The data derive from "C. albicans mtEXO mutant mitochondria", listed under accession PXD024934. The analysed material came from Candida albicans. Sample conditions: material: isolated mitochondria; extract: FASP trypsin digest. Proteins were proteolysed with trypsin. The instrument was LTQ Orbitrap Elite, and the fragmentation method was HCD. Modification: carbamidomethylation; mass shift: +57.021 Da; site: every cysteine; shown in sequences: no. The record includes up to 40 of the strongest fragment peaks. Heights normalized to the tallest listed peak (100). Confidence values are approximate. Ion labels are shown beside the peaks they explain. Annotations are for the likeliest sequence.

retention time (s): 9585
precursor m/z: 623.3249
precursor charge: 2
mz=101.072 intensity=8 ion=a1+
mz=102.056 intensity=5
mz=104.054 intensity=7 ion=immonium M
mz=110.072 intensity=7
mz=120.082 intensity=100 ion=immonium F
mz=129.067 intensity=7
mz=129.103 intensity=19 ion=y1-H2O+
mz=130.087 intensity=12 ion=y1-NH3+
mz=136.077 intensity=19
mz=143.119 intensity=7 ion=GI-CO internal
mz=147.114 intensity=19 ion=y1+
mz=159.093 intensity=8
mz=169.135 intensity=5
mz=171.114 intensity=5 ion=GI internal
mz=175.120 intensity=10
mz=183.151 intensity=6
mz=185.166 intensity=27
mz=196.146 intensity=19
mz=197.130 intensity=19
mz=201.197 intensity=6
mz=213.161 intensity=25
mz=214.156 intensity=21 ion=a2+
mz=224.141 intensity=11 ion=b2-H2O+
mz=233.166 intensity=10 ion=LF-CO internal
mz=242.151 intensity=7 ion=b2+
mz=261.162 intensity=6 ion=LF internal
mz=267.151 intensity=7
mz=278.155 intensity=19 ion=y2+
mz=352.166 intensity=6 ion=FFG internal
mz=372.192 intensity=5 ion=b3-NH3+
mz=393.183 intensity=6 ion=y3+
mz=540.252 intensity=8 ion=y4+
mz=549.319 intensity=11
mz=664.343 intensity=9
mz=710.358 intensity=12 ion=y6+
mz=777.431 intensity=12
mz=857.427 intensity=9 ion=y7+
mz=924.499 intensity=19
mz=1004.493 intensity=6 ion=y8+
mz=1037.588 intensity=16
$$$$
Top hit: QLFFGIFDMK (99%)
Mods: none
Molecular formula: C61H88N12O14S
Monoisotopic mass: 1244.6264 Da
Error: +7.1 ppm
Bond coverage: 7 of 9
Source protein: Metalloendopeptidase (PRD1, Q5A2A7)
Protein positions: 573-582
Measured neutral mass: 1244.635 Da
Stretches of unproven order: Q1-L2, G5-I6